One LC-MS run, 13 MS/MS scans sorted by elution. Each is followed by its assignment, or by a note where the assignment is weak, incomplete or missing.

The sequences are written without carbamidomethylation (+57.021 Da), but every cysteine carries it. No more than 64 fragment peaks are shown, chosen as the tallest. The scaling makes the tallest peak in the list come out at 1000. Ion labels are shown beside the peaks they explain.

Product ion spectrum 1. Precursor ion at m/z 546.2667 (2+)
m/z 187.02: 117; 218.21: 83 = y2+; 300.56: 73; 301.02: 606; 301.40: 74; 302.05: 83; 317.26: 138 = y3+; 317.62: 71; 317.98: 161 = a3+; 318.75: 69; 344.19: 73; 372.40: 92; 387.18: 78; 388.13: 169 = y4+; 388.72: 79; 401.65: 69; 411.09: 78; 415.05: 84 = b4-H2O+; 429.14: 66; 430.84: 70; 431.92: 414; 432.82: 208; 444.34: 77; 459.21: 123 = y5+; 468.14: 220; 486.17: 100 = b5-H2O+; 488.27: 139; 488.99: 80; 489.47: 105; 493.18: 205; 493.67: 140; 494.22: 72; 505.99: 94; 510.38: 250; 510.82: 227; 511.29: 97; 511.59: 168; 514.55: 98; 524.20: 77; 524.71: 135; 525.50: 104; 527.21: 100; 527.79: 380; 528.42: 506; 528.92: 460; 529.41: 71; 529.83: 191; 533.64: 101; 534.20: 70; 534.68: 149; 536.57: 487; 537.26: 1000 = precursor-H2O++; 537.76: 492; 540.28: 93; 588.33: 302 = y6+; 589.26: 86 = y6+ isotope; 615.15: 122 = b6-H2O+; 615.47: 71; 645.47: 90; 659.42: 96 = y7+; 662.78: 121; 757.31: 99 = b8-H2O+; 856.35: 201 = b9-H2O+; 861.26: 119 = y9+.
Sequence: ETDSAEAAVAK
Match probability: 0.99
Lower-ranked matches: none close
Modified residues: none
Molecular formula: C44H74N12O20
Precursor neutral mass: 1090.519 Da
Residues whose order the peaks leave open: E1-T2, D3-S4, A10-K11

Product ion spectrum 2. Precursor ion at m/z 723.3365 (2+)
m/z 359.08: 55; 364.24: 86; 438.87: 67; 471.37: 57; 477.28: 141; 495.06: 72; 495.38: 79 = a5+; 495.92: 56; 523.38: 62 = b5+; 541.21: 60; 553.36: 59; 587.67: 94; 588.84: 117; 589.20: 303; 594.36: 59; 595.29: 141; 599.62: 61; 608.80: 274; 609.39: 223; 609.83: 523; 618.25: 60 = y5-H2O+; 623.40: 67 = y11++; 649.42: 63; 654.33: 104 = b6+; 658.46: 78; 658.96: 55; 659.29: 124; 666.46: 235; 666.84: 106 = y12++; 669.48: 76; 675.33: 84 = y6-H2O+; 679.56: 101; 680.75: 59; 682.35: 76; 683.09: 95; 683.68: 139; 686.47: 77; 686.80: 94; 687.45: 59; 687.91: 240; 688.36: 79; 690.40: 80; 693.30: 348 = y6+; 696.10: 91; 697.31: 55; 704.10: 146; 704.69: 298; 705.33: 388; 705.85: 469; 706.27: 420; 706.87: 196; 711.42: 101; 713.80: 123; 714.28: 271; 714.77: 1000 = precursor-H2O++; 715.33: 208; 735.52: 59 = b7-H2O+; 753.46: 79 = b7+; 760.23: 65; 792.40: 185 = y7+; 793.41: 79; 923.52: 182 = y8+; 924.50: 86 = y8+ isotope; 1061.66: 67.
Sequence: LSANHMVGTNNCK
Match probability: 0.99
Lower-ranked matches: none close
Modified residues: only the fixed ones
Molecular formula: C57H96N20O20S2
Precursor neutral mass: 1444.658 Da
Residues whose order the peaks leave open: A3-H5, G8-K13

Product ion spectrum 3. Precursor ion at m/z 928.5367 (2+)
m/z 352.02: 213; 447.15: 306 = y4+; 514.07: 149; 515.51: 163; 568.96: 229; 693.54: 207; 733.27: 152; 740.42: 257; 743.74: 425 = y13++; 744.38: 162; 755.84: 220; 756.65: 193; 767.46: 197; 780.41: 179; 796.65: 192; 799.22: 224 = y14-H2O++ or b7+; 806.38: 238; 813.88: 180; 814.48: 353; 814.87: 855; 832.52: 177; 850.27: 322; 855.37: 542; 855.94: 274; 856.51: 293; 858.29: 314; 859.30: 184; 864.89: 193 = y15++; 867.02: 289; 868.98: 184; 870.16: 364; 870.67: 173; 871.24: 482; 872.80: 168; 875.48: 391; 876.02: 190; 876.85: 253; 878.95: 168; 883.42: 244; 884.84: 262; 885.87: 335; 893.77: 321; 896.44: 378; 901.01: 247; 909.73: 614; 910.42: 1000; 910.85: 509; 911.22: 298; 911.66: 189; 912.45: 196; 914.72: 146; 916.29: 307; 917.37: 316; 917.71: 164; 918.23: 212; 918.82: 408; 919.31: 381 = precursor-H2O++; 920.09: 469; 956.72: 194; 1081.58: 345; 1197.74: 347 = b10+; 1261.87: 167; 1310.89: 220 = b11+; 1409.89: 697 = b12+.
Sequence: KLEAQTQRLELVTAQK
Match probability: 0.98
Lower-ranked matches: none close
Modified residues: none
Molecular formula: C80H142N24O26
Precursor neutral mass: 1855.059 Da
Residues whose order the peaks leave open: L2-E3, A4-E10, T13-K16

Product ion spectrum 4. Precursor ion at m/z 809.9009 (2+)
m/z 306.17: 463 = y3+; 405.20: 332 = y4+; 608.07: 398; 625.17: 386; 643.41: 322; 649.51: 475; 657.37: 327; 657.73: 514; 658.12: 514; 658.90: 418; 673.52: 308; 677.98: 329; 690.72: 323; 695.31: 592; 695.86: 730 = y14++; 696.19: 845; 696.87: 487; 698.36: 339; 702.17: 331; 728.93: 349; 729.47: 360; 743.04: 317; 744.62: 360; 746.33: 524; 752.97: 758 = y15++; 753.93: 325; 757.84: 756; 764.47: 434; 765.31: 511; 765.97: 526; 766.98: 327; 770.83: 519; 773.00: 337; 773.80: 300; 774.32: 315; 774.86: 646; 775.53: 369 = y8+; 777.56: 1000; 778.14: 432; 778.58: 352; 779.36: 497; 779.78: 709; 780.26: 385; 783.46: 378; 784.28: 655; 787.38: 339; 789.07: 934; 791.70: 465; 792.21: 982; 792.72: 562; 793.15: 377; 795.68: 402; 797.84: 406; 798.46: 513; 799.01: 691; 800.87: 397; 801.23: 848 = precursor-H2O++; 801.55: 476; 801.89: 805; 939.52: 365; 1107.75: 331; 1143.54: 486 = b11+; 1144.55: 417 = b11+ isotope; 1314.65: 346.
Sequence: NNGTTEVKEAVAVTDA
Match probability: 0.90
Lower-ranked matches: none close
Modified residues: none
Molecular formula: C66H111N19O28
Precursor neutral mass: 1617.787 Da
Residues whose order the peaks leave open: G3-K8, E9-V11, T14-A16

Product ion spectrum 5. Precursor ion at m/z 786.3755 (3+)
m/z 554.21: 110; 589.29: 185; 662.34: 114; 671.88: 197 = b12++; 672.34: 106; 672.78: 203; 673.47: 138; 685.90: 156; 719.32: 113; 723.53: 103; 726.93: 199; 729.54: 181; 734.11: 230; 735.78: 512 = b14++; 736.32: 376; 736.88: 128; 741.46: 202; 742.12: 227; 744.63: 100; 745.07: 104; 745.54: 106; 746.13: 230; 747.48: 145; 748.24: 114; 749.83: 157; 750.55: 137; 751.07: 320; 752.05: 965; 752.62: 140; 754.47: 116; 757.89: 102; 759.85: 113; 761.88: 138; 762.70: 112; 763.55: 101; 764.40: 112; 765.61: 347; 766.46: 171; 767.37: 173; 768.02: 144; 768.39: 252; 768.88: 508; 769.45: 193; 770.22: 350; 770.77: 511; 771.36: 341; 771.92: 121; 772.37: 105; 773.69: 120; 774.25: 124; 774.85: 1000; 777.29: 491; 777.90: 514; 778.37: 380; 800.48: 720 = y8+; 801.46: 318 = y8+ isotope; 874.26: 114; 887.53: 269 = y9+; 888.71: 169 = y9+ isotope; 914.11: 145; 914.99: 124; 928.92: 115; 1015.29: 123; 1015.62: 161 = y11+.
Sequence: QASHEDNNLSVFGASPPSSVASR
Match probability: 0.60
Lower-ranked matches: none close
Precursor neutral mass: 2356.105 Da

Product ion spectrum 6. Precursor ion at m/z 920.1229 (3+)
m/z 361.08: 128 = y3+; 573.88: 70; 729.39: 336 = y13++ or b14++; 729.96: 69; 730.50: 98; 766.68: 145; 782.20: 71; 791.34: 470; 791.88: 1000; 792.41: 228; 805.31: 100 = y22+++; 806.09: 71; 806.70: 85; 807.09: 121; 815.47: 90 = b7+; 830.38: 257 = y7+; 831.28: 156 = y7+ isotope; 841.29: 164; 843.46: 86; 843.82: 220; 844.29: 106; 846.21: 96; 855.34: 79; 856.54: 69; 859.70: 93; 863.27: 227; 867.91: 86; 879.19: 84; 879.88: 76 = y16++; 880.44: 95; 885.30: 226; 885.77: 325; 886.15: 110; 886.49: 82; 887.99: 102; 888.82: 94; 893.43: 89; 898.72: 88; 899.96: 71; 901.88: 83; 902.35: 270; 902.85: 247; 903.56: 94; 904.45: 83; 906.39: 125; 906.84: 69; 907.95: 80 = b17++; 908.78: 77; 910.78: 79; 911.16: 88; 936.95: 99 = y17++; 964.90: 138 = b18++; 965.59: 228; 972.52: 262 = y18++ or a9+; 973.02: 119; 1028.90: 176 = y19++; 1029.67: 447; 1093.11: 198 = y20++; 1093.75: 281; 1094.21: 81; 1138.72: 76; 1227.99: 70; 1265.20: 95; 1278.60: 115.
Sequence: TEDDIKLANSVDVGSLRDPQEDSVR
Match probability: 0.90
Lower-ranked matches: none close
Modified residues: none
Molecular formula: C113H188N34O46
Precursor neutral mass: 2757.347 Da
Residues whose order the peaks leave open: T1-D3, D4-I5, S10-R17, P19-D22, S23-R25

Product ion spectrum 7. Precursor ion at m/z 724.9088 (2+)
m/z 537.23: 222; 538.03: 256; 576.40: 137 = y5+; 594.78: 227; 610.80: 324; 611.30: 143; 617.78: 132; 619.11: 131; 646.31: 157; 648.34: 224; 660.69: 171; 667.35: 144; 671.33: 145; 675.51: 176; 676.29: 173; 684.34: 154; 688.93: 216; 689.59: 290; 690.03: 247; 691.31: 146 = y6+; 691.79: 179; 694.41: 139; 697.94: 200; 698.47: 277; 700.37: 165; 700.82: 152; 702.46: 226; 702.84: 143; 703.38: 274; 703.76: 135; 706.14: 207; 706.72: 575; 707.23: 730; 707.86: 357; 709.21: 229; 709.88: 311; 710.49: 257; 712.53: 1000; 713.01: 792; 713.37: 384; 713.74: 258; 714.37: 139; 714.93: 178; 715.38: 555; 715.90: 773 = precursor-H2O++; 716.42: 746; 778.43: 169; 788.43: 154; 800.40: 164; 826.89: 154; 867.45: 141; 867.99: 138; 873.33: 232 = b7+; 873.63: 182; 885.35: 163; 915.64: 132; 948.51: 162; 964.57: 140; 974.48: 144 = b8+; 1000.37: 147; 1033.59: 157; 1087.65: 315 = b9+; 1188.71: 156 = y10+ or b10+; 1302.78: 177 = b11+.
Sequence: FLDIIRDTITNK
Match probability: 0.90
Lower-ranked matches: none close
Modified residues: none
Molecular formula: C65H109N17O20
Precursor neutral mass: 1447.803 Da
Residues whose order the peaks leave open: F1-R6, T10-N11

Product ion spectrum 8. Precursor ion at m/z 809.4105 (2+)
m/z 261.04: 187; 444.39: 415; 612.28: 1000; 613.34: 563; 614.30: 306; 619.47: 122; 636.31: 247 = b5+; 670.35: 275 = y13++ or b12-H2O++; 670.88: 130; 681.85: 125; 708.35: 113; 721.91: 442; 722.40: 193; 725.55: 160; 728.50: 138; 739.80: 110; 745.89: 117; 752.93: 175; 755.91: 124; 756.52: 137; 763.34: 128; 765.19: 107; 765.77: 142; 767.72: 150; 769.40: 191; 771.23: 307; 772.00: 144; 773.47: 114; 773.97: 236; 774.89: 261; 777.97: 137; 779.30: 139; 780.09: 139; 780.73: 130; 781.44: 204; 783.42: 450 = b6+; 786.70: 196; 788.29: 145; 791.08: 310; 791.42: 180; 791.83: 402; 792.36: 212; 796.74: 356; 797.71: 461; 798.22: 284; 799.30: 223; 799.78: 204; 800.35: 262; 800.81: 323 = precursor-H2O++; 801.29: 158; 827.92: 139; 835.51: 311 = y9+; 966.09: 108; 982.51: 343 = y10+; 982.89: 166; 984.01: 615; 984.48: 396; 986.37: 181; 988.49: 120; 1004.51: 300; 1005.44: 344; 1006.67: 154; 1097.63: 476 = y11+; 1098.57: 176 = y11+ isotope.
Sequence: FMNKDFGFSGILGGK
Match probability: 0.99
Lower-ranked matches: none close
Modified residues: none
Molecular formula: C75H112N18O20S
Precursor neutral mass: 1616.806 Da
Residues whose order the peaks leave open: F1-K4, G7-K15

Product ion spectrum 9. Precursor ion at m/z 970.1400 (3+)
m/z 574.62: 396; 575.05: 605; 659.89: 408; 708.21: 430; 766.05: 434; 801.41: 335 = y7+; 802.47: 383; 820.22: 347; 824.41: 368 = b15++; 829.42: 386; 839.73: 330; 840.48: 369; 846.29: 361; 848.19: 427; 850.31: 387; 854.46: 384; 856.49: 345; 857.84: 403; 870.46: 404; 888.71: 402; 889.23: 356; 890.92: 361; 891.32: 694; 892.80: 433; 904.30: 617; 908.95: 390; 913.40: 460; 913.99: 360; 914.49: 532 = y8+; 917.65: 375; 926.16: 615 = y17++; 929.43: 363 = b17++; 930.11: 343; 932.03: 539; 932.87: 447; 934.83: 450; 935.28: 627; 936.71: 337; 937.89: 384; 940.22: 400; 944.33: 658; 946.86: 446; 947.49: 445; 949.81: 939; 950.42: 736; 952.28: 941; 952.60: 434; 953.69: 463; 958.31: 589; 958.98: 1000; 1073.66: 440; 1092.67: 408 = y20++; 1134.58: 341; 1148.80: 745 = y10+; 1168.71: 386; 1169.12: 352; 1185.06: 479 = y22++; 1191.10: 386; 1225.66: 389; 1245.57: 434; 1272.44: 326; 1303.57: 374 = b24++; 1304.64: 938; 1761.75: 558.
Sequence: FDNYGKYGLLCGSDGLPHLIVNGDQR
Match probability: 0.90
Lower-ranked matches: none close
Modified residues: only the fixed ones
Molecular formula: C128H194N36O40S
Precursor neutral mass: 2907.398 Da
Residues whose order the peaks leave open: F1-Y4, G5-K6, Y7-L9, L10-G15, I20-D24, Q25-R26

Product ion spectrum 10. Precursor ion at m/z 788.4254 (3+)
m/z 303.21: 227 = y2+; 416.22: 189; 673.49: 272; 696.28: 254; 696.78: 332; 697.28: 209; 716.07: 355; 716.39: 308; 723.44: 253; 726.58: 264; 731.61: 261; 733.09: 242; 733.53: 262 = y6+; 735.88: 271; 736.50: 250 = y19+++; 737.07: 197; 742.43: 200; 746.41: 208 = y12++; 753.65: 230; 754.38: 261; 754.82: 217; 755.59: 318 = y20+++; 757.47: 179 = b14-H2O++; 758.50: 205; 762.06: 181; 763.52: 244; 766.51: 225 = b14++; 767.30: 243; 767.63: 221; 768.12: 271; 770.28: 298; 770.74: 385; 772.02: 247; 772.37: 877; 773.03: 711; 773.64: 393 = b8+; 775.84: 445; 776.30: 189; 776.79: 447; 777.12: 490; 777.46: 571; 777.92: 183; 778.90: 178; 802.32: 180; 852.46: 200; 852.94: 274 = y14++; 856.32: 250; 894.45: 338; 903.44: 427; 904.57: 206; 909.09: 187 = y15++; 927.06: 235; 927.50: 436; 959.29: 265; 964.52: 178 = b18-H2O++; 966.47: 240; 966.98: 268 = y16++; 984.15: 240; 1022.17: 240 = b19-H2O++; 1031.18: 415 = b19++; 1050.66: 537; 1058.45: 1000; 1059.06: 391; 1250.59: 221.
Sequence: VGSSTDLIVQRVEFVLDSDKR
Match probability: 0.90
Lower-ranked matches: none close
Modified residues: none
Molecular formula: C102H171N29O35
Precursor neutral mass: 2362.254 Da
Residues whose order the peaks leave open: S3-T5, Q10-F14, L16-D19, K20-R21

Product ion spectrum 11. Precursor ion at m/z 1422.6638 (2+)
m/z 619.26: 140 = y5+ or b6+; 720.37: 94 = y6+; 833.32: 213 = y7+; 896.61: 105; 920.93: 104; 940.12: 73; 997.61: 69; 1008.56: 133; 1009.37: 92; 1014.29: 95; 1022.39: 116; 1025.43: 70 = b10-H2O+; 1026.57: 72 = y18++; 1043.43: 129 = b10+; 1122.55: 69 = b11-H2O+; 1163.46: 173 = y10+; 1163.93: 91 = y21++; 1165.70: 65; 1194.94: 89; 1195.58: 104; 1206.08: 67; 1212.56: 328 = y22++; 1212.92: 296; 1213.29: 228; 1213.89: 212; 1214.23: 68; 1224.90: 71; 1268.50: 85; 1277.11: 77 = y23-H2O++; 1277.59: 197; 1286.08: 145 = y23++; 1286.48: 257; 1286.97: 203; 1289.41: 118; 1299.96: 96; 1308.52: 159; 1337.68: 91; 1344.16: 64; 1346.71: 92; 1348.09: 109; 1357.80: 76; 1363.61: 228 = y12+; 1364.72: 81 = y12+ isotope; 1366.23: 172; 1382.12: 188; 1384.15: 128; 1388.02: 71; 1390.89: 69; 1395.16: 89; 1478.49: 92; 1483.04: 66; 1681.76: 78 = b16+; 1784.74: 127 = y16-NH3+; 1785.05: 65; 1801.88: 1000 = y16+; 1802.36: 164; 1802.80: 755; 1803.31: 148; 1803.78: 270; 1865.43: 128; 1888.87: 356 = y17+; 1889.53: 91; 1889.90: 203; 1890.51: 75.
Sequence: SSVFPTSSYSPPEDSLSQDITDTVER
Match probability: 0.99
Lower-ranked matches: none close
Modified residues: none
Molecular formula: C121H186N30O49
Precursor neutral mass: 2843.313 Da
Residues whose order the peaks leave open: S1-V3, T6-S8, P11-D14, S15-L16, S17-D19, T21-R26

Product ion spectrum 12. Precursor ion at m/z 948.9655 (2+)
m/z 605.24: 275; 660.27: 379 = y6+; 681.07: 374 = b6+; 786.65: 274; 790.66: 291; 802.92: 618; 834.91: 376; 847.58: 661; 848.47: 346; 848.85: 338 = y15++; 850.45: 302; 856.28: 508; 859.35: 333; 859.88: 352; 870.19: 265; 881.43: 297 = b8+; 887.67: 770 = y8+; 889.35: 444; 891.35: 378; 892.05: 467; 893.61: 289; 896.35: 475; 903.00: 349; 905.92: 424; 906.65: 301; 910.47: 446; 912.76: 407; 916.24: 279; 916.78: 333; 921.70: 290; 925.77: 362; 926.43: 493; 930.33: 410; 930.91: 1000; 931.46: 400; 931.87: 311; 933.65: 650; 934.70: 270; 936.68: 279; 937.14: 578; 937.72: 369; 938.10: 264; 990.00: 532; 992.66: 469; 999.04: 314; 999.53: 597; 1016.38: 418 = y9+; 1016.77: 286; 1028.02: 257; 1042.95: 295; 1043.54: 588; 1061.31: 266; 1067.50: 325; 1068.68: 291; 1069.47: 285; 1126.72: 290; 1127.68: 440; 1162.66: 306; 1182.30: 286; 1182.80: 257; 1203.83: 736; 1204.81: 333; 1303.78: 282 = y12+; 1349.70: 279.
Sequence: ISDDYSSLEQVTEALAR
Match probability: 0.90
Lower-ranked matches: none close
Modified residues: none
Molecular formula: C80H129N21O32
Precursor neutral mass: 1895.916 Da
Residues whose order the peaks leave open: I1-S2, D3-Y5, S7-L8, Q10-V11, T12-R17

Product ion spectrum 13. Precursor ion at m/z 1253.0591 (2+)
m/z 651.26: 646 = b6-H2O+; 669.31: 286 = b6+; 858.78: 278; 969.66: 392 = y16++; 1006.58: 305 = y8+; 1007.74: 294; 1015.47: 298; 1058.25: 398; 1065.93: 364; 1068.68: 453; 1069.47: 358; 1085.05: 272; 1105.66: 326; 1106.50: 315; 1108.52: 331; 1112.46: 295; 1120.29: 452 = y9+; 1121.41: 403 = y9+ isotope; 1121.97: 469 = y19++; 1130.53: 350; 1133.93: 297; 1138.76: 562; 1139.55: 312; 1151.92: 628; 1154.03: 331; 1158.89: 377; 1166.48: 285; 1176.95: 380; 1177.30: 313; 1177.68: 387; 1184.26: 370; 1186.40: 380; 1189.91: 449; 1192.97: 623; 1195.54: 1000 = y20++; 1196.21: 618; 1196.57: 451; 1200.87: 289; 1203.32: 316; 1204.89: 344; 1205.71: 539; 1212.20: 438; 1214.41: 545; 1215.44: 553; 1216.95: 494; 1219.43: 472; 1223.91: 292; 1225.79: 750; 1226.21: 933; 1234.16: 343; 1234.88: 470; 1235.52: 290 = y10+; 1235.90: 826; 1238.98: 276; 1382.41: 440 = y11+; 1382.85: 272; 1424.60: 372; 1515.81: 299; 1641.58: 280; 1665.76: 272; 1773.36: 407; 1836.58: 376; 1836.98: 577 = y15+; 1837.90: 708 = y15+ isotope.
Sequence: DFSFATPDEIFDNPDDVELYR
Match probability: 0.90
Lower-ranked matches: none close
Modified residues: none
Molecular formula: C113H157N25O40
Precursor neutral mass: 2504.104 Da
Residues whose order the peaks leave open: S3-A5, P7-I10, P14-R21

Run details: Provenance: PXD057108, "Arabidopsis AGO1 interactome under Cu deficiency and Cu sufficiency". organism=Arabidopsis thaliana. Seedlings grown 12 days on Cu-sufficient or Cu-deficient plates; TST-AGO1 complexes purified on Strep-Tactin XT; short SDS-PAGE, in-gel trypsin digestion, C18 desalting; nanoLC C18 60 min gradient, Orbitrap Fusion positive DDA Top50 with CID ion-trap MS/MS. Conditions of this sample: strain: Col-0; material: seedlings; time: 12 days growth; extract: Strep-Tactin affinity purification of TST-AGO1 complexes. Proteins were subjected to digestion with trypsin. The fragmentation method was CID, and the measurements were made on Orbitrap Fusion. Fragment tolerance: 0.5 m/z.